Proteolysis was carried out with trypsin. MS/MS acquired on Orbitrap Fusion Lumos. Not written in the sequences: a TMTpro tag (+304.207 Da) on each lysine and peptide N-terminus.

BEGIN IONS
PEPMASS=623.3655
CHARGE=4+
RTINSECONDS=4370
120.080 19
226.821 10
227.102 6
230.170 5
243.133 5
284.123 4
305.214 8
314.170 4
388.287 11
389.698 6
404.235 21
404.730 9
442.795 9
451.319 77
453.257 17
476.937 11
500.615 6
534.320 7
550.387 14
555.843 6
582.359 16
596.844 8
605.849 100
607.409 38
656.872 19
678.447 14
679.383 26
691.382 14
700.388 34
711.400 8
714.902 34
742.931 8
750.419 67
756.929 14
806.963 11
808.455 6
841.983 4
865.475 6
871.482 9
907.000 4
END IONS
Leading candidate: GTADEKFAALEAAGVK
How sure: confident, 99%
Mods: only the fixed ones
Error: +0.7 ppm
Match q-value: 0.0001
Observed mass: 2489.433 Da
Order not fixed by the main ion series: G1-A3, D4-K6
What each peak is:
immonium F 120.080
internal LE 243.133
cleaved tag 305.214
internal ALE 314.170
y(1) 451.319
b(3) 534.320
y(2) 550.387
b(6)-H2O++ 596.844
b(6)++ 605.849
y(3) 607.409
y(4) 678.447
b(7)++ 679.383
b(8)++ 714.902
b(9)++ 750.419
b(10)++ 806.963
b(11)++ 871.482
b(12)++ 907.000